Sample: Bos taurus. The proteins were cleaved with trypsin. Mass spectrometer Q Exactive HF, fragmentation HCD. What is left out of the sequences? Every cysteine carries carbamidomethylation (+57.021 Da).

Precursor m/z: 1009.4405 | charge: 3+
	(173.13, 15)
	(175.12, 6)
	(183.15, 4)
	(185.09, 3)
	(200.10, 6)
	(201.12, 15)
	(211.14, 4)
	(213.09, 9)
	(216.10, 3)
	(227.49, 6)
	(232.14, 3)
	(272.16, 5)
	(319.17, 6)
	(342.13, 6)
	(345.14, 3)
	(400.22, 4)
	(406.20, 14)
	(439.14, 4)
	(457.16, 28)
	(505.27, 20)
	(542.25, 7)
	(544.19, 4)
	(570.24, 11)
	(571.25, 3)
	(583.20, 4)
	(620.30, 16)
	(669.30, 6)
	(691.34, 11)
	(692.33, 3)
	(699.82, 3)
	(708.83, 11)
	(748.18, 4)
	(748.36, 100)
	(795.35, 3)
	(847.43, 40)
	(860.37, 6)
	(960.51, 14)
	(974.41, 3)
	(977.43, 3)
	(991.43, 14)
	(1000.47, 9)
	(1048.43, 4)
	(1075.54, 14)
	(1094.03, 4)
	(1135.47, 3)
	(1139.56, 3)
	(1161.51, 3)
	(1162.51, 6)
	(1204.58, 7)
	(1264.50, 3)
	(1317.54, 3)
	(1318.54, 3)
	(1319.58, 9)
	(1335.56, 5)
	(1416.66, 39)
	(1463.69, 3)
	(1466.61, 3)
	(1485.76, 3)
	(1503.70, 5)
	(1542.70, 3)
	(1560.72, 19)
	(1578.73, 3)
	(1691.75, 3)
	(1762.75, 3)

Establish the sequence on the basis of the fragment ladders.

Precursor m/z 1009.4405, charge 3+, neutral mass 3025.300 Da.

From a start of water plus a proton (19.018), the y ions read from the C-terminal end:
y1 175.12: +156.10 = R
y2 232.14: +57.02 = G
y3 319.17: +87.03 = S
y4 406.20: +87.03 = S
y5 505.27: +99.07 = V
y6 620.30: +115.03 = D
y7 691.34: +71.04 = A
y8 748.36: +57.02 = G
y9 847.43: +99.07 = V
y10 960.51: +113.08 = L/I
y11 1075.54: +115.03 = D
y12 1204.58: +129.04 = E
y14 1416.66: +212.08 = maybe D + P; order not shown
y15 1503.70: +87.04 = S
y16 1560.72: +57.02 = G
y17 1691.75: +131.03 = M
From the last y ion to the intact peptide (MH+): 1334.56 = a gap, left open

b ladder, starting at 1.007 for a proton, read from the N-terminus:
b2 201.12: +200.11 = maybe L/I + S, or T + V; order not shown
b3 272.16: +71.04 = A
b4 400.22: +128.06 = Q
b? 860.37: +460.15 = a gap, left open
b? 991.43: +131.06 = M
b? 1048.43: +57.00 = G
b? 1135.47: +87.04 = S
b? 1264.50: +129.03 = E

The complement of y 1691.75 lies 71.06 from b 1264.50: A

These steps get as far as [200.11]AQ[460.15]MGSEAMGS[212.08]EDLVGADVSSGR, leaving the gaps open. Read L as L or I.

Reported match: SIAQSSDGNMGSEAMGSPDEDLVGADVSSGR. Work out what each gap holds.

- SI: calculated 200.116, observed 200.11
- SSDGN: calculated 460.155, observed 460.15
- PD: calculated 212.080, observed 212.08
Whole peptide: calculated 3025.288 Da, measured 3025.300.

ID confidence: 0.99
Peak annotations: 175.12 [y1] | 232.14 [y2] | 319.17 [y3] | 406.20 [y4] | 505.27 [y5] | 620.30 [y6] | 691.34 [y7] | 748.36 [y8] | 847.43 [y9] | 960.51 [y10] | 1075.54 [y11] | 1204.58 [y12] | 1416.66 [y14] | 708.83 [y14 2+] | 1503.70 [y15] | 1560.72 [y16] | 1691.75 [y17] | 201.12 [b2] | 272.16 [b3] | 400.22 [b4] | 860.37 [b9] | 991.43 [b10] | 1048.43 [b11] | 1135.47 [b12] | 1264.50 [b13] | 1335.56 [b14] | 1466.61 [b15] | 699.82 [y14-H2O 2+] | 1542.70 [y16-H2O] | 1317.54 [b14-H2O] | 1318.54 [b14-NH3] | 173.13 [a2] | 185.09 [internal-SP] | 200.10 [internal-AQ] | 213.09 [internal-PD] | 216.10 [internal-QS] | 457.16 [internal-PDED] | 570.24 [internal-PDEDL]